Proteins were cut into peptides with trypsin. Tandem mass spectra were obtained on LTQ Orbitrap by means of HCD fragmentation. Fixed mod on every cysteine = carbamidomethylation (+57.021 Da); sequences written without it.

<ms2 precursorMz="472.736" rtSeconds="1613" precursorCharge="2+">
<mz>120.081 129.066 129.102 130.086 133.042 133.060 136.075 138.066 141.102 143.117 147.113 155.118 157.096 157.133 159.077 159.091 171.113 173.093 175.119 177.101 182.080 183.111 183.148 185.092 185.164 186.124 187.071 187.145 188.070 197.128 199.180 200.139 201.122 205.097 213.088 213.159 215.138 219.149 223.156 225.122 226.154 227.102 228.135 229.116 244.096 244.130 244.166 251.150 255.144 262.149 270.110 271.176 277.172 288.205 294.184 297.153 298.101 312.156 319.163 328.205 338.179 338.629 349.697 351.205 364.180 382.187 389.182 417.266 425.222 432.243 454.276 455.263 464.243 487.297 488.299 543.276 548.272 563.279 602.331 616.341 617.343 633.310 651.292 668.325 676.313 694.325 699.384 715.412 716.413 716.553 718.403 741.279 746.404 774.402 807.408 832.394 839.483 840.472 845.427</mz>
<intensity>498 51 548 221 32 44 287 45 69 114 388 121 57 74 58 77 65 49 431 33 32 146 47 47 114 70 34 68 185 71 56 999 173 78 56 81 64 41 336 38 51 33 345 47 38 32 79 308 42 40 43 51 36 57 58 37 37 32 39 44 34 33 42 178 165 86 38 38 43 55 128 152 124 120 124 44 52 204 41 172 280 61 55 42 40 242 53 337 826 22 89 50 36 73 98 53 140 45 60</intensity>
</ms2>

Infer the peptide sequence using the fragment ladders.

Precursor at m/z 472.736 and 2+, hence neutral mass 943.457 Da.

y-ion ladder, read starting at the C-terminus, from H2O plus a proton (19.018):
y1 147.113: +128.095 = K
y2 294.184: +147.071 = F
y3 351.205: +57.021 = G
y5 563.279: +212.074 = a gap that could be D + P
y6 694.325: +131.046 = M
y7 807.408: +113.083 = L/I
Step from the final y ion to the whole peptide (MH+): 137.06 = H

b ladder from the N-terminus, baseline proton = 1.007:
b2 251.150: +250.143 = a gap that could be H + L/I
b3 382.187: +131.037 = M
b ion 651.292: +269.105 = a gap that this step does not resolve
Going from the last b ion to the whole peptide (MH+ minus water): 275.16 = a gap that could be F + K

So far the sequence reads HLM{212.074}GFK, with masses in place of the unread parts. L stands for leucine or isoleucine, which have the same mass.

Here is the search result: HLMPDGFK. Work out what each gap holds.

- PD: calculated 212.080, observed 212.074
Calculated mass 943.459 Da; observed 943.457 Da.

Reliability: 99%
Peaks accounted for:
  120.081 F immonium
  129.102 y1-H2O
  130.086 y1-NH3
  147.113 y1
  223.156 a2
  251.150 b2
  270.110 internal PDG
  294.184 y2
  351.205 y3
  364.180 b3-H2O
  382.187 b3
  563.279 y5
  651.292 b6
  676.313 y6-H2O
  694.325 y6
  807.408 y7